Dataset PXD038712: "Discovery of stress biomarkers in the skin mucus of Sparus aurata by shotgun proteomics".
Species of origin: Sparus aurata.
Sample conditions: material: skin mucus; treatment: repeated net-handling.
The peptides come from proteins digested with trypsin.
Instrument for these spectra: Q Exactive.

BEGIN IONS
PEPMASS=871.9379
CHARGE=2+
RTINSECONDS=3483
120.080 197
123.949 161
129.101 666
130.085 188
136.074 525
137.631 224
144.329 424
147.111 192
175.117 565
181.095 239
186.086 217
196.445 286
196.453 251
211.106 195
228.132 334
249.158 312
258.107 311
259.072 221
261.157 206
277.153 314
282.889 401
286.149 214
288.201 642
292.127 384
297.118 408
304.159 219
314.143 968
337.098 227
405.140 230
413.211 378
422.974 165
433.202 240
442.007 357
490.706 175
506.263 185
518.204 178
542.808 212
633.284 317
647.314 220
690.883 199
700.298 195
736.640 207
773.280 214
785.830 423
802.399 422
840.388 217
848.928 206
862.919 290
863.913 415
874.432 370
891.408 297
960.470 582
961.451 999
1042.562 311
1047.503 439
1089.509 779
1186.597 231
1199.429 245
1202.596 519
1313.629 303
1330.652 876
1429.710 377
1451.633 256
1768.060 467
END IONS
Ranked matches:
#1 ANQVQLQSQLAEEER [confident, 99%]
Precursor error: +1.0 ppm
Matched intensity: 35%
Cleavages seen: 10 of 14
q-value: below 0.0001
Protein match: BRCA1-associated protein (BRAP, A0A671U1Q7)
Peaks accounted for: y1 175.117 | b2 186.086 | a3 286.149 | b3-NH3 297.118 | y2 304.159 | b3 314.143 | b4 413.211 | y3 433.202 | y5 633.284 | precursor-H2O++ 862.919 | y8 961.451 | y9 1089.509 | y10 1202.596 | y11-NH3 1313.629 | y11 1330.652 | y12 1429.710